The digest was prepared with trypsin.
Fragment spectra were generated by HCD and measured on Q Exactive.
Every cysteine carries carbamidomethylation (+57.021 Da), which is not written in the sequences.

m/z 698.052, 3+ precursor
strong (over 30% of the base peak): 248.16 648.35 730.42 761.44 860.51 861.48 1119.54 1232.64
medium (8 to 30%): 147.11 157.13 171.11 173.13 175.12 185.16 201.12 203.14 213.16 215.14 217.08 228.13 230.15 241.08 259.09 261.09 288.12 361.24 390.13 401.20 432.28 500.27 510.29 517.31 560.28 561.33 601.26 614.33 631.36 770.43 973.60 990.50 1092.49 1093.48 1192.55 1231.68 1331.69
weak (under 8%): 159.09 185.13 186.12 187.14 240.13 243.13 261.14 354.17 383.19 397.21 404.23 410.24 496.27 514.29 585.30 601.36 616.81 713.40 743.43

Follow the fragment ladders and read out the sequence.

Precursor m/z = 698.052, charge = 3+, neutral mass = 2091.134 Da.

y series read C-terminus first; origin at water plus a proton (19.018):
y1 147.11: +128.09 = K
y2 248.16: +101.05 = T
y3 361.24: +113.08 = L/I
y4 432.28: +71.04 = A
y5 561.33: +129.05 = E
y6 648.35: +87.02 = S
y7 761.44: +113.09 = L/I
y8 860.51: +99.07 = V
y9 973.60: +113.09 = L/I
y11 1231.68: +258.08 = a mass that would fit E + E
Last y ion to whole peptide (MH+): 860.46 = a gap, not read here

b-ion ladder, read starting at the N-terminus, from a single proton (1.007):
b 404.23: +403.22 = a gap, not read here
b 517.31: +113.08 = L/I
b 631.36: +114.05 = N
b 730.42: +99.06 = V
b 990.50: +260.08 = a gap that could be E + M
b 1119.54: +129.04 = E
b 1232.64: +113.10 = L/I
b 1331.69: +99.05 = V

Given the precursor mass, the b ion at 730.42 and the y ion at 1231.68 break bonds that are 131.05 apart: M
Given the precursor mass, the b ion at 990.50 and the y ion at 1231.68 break bonds that are 129.03 apart: E

So far the sequence reads [403.22 Da]LNVMEELVLSEALTK, with masses in place of the unread parts. Read L as L or I.

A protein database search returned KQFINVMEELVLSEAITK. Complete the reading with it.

The gap of 403.22 is KQF, calculated 403.222.
Calculated mass 2091.129 Da; observed 2091.134 Da.

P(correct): 99%
Interpreted peaks:
147.11  y1
157.13  internal-AI-CO
173.13  internal-LS-CO
185.13  internal-AI
185.16  internal-LV-CO
187.14  internal-IT-CO
201.12  internal-LS
213.16  internal-LV
215.14  internal-IT
217.08  internal-SE
228.13  internal-IN
230.15  y2-H2O
240.13  b2-NH3
241.08  internal-EE-H2O
243.13  internal-EL
248.16  y2
259.09  internal-EE
261.09  internal-ME
288.12  internal-SEA
361.24  y3
390.13  internal-MEE
401.20  internal-LSEA
404.23  b3
432.28  y4
517.31  b4
560.28  b9²⁺
561.33  y5
614.33  b5-NH3
616.81  b10²⁺
631.36  b5
648.35  y6
713.40  b6-NH3
730.42  b6
743.43  y7-H2O
761.44  y7
860.51  y8
973.60  y9
990.50  b8
1119.54  b9
1231.68  y11
1232.64  b10
1331.69  b11